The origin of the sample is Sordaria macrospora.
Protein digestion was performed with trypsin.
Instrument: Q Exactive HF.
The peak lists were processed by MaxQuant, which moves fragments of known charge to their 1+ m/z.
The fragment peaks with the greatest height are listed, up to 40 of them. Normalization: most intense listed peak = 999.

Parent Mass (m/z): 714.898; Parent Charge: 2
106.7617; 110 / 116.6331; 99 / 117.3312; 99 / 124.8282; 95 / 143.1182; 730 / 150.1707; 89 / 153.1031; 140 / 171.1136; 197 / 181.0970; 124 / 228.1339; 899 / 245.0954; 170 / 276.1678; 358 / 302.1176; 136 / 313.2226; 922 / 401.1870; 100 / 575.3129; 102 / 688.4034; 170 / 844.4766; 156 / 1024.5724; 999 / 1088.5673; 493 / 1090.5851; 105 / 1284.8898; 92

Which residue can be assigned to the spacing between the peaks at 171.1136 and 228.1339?
Here the gap is 57.0203, a match for glycine (G) with its residue mass of 57.0215.

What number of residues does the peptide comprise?
The peptide has 14 residues.

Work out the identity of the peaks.
276.1678,y(2)
575.3129,y(5)
688.4034,y(6)
844.4766,y(8)
1088.5673,y(10)
171.1136,b(2)
228.1339,b(3)
1024.5724,b(11)
153.1031,b(2)-H2O
143.1182,a(2)
245.0954,internal PM[Oxidation]
302.1176,internal PM[Oxidation]G
401.1870,internal PM[Oxidation]GV

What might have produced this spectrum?
LGGIPM[Oxidation]GVIAVETR
How sure: secure

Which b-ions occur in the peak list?
b2, b3 and b11.

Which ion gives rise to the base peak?
The ion b(11) accounts for m/z 1024.5724: the first 11 residues (LGGIPMGVIAV), charge 1+.